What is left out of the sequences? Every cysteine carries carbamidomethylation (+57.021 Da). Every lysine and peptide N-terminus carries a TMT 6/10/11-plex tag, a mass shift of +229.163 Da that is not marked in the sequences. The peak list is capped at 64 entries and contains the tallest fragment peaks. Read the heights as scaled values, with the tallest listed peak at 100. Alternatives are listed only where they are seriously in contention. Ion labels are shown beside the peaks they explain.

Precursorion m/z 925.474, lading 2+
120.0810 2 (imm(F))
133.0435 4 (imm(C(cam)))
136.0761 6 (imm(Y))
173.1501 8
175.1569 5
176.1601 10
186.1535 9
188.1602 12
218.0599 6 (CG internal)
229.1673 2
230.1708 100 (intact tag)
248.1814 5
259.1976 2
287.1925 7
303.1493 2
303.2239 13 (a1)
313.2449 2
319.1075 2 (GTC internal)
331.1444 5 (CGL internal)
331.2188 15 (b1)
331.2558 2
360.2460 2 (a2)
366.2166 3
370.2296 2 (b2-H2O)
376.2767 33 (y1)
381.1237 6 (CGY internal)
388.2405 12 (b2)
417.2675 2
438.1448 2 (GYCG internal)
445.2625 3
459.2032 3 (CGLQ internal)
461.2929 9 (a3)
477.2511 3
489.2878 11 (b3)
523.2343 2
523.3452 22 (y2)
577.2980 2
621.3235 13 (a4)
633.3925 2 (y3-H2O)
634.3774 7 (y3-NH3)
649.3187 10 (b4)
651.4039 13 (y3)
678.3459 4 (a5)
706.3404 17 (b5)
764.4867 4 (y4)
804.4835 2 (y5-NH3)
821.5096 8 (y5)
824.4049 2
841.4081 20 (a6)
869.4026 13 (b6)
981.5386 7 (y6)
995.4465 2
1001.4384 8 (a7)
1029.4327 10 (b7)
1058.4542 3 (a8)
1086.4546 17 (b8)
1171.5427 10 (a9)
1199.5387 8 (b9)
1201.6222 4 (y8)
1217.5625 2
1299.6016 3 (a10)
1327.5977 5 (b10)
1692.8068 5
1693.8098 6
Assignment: TGTCGYCGLQFK, confident
PTMs: only the fixed ones | Chemical formula: C75[13C]8H130N18[15N]2O23S2 | Intensity explained: 81% | Bond coverage: 11 of 11 | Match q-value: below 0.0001 | Source protein: NADH dehydrogenase [ubiquinone] iron-sulfur protein 6, mitochondrial (Ndufs6, P52503) | Protein's organism: Mus musculus | Neutral mass: 1848.933 Da

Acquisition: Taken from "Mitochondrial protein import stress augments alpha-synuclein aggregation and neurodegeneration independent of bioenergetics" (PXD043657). Derived from Mus musculus. Sample conditions: material: spinal cord, Triton X-100 insoluble fraction; extract: 0.5% Triton X-100 insoluble fraction. The digesting enzyme was trypsin. The instrument in this experiment was Orbitrap Fusion Lumos.